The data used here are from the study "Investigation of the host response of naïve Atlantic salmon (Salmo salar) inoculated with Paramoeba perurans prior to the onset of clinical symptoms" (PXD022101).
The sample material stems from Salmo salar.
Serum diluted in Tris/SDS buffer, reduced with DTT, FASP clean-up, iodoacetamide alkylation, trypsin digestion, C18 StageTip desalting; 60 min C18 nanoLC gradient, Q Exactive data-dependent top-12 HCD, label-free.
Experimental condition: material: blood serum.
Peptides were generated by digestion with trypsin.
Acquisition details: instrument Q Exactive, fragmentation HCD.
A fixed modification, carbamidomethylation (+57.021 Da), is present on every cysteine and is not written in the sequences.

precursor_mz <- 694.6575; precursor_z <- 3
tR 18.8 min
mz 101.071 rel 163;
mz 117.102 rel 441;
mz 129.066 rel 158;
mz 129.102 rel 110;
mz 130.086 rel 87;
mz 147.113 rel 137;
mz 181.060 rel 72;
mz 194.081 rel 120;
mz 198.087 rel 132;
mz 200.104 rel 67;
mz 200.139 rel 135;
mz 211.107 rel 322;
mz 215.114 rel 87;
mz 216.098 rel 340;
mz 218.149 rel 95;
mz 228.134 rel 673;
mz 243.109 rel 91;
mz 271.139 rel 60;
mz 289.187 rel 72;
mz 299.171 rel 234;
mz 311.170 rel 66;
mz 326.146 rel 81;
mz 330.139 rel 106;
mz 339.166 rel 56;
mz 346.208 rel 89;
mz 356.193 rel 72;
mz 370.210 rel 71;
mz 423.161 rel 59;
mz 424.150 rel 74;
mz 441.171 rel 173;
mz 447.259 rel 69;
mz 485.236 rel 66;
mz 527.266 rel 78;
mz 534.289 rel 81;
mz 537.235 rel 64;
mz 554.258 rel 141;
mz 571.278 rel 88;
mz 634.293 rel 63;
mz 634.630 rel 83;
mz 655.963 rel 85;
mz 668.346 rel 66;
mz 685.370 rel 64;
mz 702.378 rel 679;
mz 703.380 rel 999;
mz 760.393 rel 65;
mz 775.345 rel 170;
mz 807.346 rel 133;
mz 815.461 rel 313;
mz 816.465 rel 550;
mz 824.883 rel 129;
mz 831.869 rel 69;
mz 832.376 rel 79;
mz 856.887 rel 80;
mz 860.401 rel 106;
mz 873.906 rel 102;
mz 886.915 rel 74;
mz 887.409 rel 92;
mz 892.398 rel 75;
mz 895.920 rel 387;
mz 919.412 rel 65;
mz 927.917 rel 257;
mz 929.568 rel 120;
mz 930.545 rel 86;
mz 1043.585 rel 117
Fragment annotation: 147.113 y_1; 218.149 y_2; 289.187 y_3; 807.346 y_16++; 856.887 y_17++; 892.398 y_18++; 927.917 y_19++; 228.134 b_2; 299.171 b_3; 370.210 b_4; 129.102 y_1-H2O; 130.086 y_1-NH3; 775.345 y_16-CH4SO++; 824.883 y_17-CH4SO++; 860.401 y_18-CH4SO++; 895.920 y_19-CH4SO++; 919.412 y_19-NH3++; 211.107 b_2-NH3; 200.139 a_2; 243.109 int GQG; 271.139 int QAA; 356.193 int LGQG; 101.071 immonium Q
Suggested sequence: VQAAVGPM(+15.99)TESLGQGQGQAAK with a calcium ion in place of two protons (+37.947 Da) (unlocalised)
Estimated confidence: 0.35
Lower-ranked matches: none